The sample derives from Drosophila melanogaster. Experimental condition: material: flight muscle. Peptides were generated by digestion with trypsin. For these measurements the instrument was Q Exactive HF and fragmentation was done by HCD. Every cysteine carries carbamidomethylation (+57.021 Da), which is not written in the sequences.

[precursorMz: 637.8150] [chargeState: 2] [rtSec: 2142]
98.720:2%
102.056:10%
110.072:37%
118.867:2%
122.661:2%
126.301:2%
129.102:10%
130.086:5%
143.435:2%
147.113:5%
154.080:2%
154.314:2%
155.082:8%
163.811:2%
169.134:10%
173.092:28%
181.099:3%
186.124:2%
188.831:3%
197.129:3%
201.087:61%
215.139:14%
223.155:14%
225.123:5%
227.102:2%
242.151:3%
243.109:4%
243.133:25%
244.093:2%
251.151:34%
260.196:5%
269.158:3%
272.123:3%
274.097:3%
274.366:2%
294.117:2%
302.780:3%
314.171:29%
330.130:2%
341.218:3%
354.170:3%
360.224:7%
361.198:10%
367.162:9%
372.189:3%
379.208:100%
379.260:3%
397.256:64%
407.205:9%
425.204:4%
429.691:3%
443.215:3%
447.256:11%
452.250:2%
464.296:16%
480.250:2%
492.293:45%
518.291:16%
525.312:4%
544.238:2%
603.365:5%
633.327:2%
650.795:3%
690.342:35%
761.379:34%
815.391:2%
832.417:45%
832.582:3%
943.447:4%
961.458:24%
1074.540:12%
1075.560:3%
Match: AELEAAGDASNVK
ID confidence: near certain, 99%
Mass error: +0.3 ppm | Share of listed intensity explained: 42% | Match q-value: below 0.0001 | From protein: GH01188p (Dmel\CG5886, Q9VBL3) | Position in protein: 460-472 | Residues the ladder does not order: A1-E2, N11-V12
Interpreted peaks:
147.113	y1
360.224	y3
447.256	y4
518.291	y5
633.327	y6
690.342	y7
761.379	y8
832.417	y9
961.458	y10
1074.540	y11
201.087	b2
314.171	b3
443.215	b4
129.102	y1-H2O
130.086	y1-NH3
372.189	y8-H2O(2+)
815.391	y9-NH3
943.447	y10-H2O
425.204	b4-H2O
173.092	a2
244.093	int. AGD
272.123	int. EAA
102.056	imm(E)